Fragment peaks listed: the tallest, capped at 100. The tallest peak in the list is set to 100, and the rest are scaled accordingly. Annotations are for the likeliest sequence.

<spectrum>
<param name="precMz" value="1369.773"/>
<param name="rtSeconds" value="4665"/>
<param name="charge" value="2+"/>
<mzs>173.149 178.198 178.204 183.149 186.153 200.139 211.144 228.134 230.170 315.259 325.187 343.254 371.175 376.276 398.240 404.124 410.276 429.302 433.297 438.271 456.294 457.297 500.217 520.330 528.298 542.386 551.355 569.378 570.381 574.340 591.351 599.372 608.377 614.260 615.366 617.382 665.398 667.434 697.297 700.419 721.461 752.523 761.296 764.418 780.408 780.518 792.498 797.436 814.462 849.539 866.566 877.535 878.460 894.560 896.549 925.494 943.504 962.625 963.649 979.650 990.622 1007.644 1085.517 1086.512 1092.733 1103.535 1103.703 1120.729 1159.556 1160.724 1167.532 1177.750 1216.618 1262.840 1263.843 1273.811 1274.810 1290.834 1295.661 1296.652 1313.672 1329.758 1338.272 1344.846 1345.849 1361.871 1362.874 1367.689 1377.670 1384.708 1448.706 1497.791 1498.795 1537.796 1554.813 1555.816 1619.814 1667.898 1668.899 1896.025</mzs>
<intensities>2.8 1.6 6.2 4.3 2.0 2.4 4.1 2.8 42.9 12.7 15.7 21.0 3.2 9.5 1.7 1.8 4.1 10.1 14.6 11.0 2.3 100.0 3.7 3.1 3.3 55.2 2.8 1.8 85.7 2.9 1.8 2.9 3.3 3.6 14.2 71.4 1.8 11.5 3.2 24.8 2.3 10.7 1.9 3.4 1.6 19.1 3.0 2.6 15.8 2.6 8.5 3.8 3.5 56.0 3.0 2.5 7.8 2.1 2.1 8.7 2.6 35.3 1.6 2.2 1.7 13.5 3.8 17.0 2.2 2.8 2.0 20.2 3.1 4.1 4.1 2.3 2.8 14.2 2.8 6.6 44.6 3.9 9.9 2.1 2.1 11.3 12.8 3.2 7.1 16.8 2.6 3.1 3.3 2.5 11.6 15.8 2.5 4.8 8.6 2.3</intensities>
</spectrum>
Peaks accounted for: 376.28: y1; 433.30: y2; 520.33: y3; 617.38: y4; 764.42: y5; 878.46: y6; 1167.53: y8; 1377.67: y10; 1448.71: y11; 343.25: b1; 457.30: b2; 570.38: b3; 667.43: b4; 780.52: b5; 894.56: b6; 1007.64: b7; 1120.73: b8; 1177.75: b9; 1290.83: b10; 1361.87: b11; 599.37: y4-H2O; 700.42: y5-CH4SO; 814.46: y6-CH4SO; 943.50: y7-CH4SO; 1103.54: y8-CH4SO; 1216.62: y9-CH4SO; 1313.67: y10-CH4SO; 1384.71: y11-CH4SO; 1497.79: y12-CH4SO; 1554.81: y13-CH4SO; 1667.90: y14-CH4SO; 877.54: b6-NH3; 990.62: b7-NH3; 1103.70: b8-NH3; 1160.72: b9-NH3; 1273.81: b10-NH3; 1344.85: b11-NH3; 315.26: a1; 429.30: a2; 542.39: a3; 752.52: a5; 866.57: a6; 979.65: a7; 1092.73: a8; 1262.84: a10; 183.15: internal-LP-CO; 200.14: internal-NL-CO; 211.14: internal-LP; 228.13: internal-NL; 325.19: internal-NLP; 371.18: internal-PLC(+57.02); 398.24: internal-NIIG; 404.12: internal-C(+57.02)EN; 438.27: internal-NLPI; 500.22: internal-PLC(+57.02)E; 551.36: internal-PINII; 608.38: internal-PINIIG; 614.26: internal-PLC(+57.02)EN; 761.30: internal-PLC(+57.02)ENM(+15.99); 230.17: tag ion; 1263.84: a10 M+1; 1274.81: b10-NH3 M+1; 1345.85: b11-NH3 M+1; 1362.87: b11 M+1; 1498.80: y12-CH4SO M+1; 1555.82: y13-CH4SO M+1; 1668.90: y14-CH4SO M+1
What it could be:
#1 (+229.16)-LNLPINIIGLAPLC(+57.02)ENM(+15.99)PSGK(+229.16) (0.99)
PTMs: a TMT 6/10/11-plex tag on the N-terminus, carbamidomethylation on C14, oxidation on M17 and a TMT 6/10/11-plex tag on K21
Molecular formula: C116[13C]8H210N28[15N]2O34S2
Intensity explained: 90%
Bond coverage: 18 of 20
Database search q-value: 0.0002
From protein: Cytosol aminopeptidase (Lap3, Q9CPY7)
Taxon: Mus musculus
Precursor neutral mass: 2737.531 Da
Stretches of unproven order: P12-L13, C14-E15

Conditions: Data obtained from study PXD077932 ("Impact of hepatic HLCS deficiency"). The specimen is from Mus musculus. Sample conditions: run type: fraction series; material: liver; genotype: Hlcs floxed; time: 24 h fasted; tmt mix: eGFP-injected control and iCre-injected Hlcs liver knockout; fraction: 24. Peptides were generated by digestion with trypsin. Measured on Orbitrap Fusion Lumos (HCD).